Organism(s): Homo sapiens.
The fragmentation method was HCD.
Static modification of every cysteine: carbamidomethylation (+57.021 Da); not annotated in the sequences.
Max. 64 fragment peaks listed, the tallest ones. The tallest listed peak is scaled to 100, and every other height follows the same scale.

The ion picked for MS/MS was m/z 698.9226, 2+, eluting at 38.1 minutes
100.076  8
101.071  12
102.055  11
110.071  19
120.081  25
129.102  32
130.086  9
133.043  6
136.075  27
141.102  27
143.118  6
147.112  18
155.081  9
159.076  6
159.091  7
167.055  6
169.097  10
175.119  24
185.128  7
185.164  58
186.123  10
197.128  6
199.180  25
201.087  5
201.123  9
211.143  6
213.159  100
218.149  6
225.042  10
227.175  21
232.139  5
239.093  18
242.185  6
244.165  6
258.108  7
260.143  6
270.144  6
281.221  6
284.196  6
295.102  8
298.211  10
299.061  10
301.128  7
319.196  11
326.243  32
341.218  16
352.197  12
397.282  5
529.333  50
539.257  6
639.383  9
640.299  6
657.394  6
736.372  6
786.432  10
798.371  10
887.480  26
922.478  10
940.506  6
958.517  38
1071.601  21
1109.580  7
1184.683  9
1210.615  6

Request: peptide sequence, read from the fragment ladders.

Precursor (2+) at m/z 698.9226: neutral mass 1395.831 Da.

y-ion ladder, read starting at the C-terminus, from H2O plus a proton (19.018):
y1 147.112: +128.094 = K
y2 218.149: +71.037 = A
y3 319.196: +101.047 = T
y5 529.333: +210.137 = possibly L/I + P
y6 657.394: +128.061 = Q
y7 786.432: +129.038 = E
y8 887.480: +101.048 = T
y9 958.517: +71.037 = A
y10 1071.601: +113.084 = L/I
y11 1184.683: +113.082 = L/I
Remainder from the last y ion to MH+: 212.15 = possibly L/I + V

b-ion series, N-terminus onward, starting at 1.007 (a proton):
b2 213.159: +212.152 = possibly L/I + V
b3 326.243: +113.084 = L/I

What the steps support is {212.152}LLATEQ{210.137}TAK; they leave the rest open. L is written for L/I.

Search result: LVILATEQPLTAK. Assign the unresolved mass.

LV accounts for the 212.152 gap (calc. 212.152).
PL accounts for the 210.137 gap (calc. 210.137).
The peptide's calculated mass is 1395.834 Da.

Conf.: 0.99
Marked peaks:
147.112: y1
218.149: y2
319.196: y3
529.333: y5
657.394: y6
786.432: y7
887.480: y8
958.517: y9
1071.601: y10
1184.683: y11
213.159: b2
326.243: b3
129.102: y1-H2O
130.086: y1-NH3
201.123: y2-NH3
639.383: y6-H2O
940.506: y9-H2O
185.164: a2
185.128: internal LA
199.180: internal IL-CO
211.143: internal PL
227.175: internal IL
258.108: internal EQ
298.211: internal ILA
397.282: internal VILA
101.071: imm Q
102.055: imm E